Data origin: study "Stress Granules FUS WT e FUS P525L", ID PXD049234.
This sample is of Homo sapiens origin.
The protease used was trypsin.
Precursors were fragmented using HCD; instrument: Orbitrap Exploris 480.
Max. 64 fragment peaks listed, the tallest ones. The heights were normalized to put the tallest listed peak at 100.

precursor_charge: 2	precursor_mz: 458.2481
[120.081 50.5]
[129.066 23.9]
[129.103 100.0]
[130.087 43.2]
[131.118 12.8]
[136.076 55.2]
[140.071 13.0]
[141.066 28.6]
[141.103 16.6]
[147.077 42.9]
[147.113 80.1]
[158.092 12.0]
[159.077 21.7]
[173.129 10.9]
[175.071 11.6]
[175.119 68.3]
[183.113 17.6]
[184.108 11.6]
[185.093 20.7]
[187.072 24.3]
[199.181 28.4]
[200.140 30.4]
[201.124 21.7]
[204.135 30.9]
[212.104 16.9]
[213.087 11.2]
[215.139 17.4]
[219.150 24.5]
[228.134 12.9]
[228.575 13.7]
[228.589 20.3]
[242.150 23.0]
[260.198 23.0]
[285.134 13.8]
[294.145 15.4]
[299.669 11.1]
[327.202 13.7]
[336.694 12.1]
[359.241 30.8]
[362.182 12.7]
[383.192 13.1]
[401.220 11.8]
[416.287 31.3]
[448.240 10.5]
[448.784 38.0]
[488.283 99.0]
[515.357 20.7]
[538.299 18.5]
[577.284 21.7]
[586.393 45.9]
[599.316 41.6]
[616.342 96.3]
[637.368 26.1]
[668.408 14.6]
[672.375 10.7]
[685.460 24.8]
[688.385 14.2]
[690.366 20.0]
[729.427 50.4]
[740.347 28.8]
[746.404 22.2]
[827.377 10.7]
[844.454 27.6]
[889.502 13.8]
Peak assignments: 175.12 -> y1 +R, 359.24 -> y3 +AL, 488.28 -> y4 +E, 616.34 -> y5 +Q, 729.43 -> y6 +L, 844.45 -> y7 +D, 187.07 -> b2 +AD, 158.09 -> y1-NH3, 599.32 -> y5-NH3, 299.67 -> y5-H2O++, 159.08 -> a2
Proposed peptide: ADLQEALR [0.99]
Modifications: none; Elemental formula: C38H66N12O14; Theoretical neutral mass: 914.4821 Da; Matched intensity: 27%; Bond coverage: 6 of 7; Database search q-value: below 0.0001; Species: Homo sapiens; Observed mass: 914.482 Da